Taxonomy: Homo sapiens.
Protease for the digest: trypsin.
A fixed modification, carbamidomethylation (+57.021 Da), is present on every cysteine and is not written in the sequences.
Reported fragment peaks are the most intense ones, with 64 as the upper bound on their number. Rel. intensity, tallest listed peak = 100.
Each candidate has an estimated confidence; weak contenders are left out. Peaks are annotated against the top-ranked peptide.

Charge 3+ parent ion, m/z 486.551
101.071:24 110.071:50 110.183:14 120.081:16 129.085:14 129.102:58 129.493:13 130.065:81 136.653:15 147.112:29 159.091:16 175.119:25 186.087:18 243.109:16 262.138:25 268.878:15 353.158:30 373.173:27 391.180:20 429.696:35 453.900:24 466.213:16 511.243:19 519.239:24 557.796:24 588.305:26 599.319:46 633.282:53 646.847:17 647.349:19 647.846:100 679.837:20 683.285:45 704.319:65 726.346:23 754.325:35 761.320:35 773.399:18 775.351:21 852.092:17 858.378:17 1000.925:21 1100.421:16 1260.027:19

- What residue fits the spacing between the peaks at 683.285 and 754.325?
  The gap amounts to 71.040; the matching residue is alanine (A) at residue mass 71.037.

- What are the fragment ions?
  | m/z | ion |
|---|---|
| 704.319 | y6 |
| 129.102 | y1-H2O |
| 633.282 | y5 |
| 110.071 | imm. H |
| 683.285 | b7 |
| 754.325 | b8 |
| 353.158 | b4 |
| 147.112 | y1 |
| 373.173 | y3-H2O |
| 262.138 | y2 |
| 519.239 | y4 |
| 101.071 | imm. Q |
| 775.351 | y7 |
| 391.180 | y3 |
| 159.091 | imm. W |

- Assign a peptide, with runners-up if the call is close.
  SGHAWSGAANQEDK [99%]

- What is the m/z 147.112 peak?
  m/z 147.112 represents y1, namely the last residue (K), charge 1+.

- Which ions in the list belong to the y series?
  y1, y2, y3, y4, y5, y6 and y7.

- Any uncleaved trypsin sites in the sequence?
  Missed sites: 0.